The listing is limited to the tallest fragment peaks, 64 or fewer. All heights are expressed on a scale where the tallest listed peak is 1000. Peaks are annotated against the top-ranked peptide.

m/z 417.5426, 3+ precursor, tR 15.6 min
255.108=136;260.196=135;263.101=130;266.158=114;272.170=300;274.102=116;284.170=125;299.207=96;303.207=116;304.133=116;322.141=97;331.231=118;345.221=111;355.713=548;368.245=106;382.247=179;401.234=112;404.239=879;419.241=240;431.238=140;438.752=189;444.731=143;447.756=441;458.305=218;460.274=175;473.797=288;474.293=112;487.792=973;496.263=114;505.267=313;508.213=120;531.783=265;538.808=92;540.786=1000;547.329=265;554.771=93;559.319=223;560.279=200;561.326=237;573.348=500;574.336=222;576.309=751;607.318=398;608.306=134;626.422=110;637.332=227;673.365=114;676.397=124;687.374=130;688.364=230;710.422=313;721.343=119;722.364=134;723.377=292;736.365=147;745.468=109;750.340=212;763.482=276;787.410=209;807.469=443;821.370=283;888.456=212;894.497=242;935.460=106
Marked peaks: 266.158 [y2-18]; 284.170 [y2]; 431.238 [y3]; 444.731 [y7^2]; 554.771 [y9^2]; 560.279 [y4]; 673.365 [y5]; 787.410 [y6]; 888.456 [y7]
Candidates: {"AAGYTNIEFHK": 0.90}
Modifications: none; Formula: C57H83N15O17; Calculated mass: 1249.6091 Da; Precursor error: -2.5 ppm; Bonds covered: 7 of 10; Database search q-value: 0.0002; Precursor neutral mass: 1249.606 Da

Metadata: Cleavage enzyme: trypsin. The measurements used Orbitrap Exploris 480 as the mass spectrometer and HCD for fragmentation.